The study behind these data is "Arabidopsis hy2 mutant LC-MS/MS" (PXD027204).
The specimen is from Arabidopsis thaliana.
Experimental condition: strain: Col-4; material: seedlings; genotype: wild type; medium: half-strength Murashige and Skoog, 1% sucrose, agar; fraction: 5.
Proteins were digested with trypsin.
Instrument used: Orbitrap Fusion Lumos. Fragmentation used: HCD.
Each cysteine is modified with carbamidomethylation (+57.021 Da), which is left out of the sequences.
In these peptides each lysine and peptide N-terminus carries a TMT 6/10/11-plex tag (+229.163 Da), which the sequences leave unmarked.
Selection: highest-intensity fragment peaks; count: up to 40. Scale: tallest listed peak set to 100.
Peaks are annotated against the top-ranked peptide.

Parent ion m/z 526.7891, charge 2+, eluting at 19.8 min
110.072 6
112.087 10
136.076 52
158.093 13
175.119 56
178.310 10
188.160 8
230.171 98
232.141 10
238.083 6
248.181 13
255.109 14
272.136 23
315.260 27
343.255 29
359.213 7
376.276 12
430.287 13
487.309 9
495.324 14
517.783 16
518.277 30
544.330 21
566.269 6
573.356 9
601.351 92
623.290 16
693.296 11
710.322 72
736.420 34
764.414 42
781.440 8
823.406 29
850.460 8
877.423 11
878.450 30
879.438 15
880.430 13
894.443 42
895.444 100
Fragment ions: 175.119: y1, 566.269: y5, 623.290: y6, 710.322: y7, 343.255: b1, 430.287: b2, 487.309: b3, 544.330: b4, 601.351: b5, 764.414: b6, 878.450: b7, 158.093: y1-NH3, 272.136: y2-NH3, 693.296: y7-NH3, 315.260: a1, 573.356: a5, 736.420: a6, 850.460: a7, 517.783: parent-H2O 2+, 518.277: parent-NH3 2+, 112.087: imm R-NH3, 136.076: imm Y, 230.171: intact tag
Candidates: {"LSGGGYNR": "almost certain"}
Modified residues: only the fixed ones
Elemental formula: C42[13C]4H74N13[15N]O14
Calculated monoisotopic mass: 1051.5613 Da
Mass error: +2.2 ppm
Explained intensity: 69%
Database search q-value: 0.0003
Residues the ladder does not order: none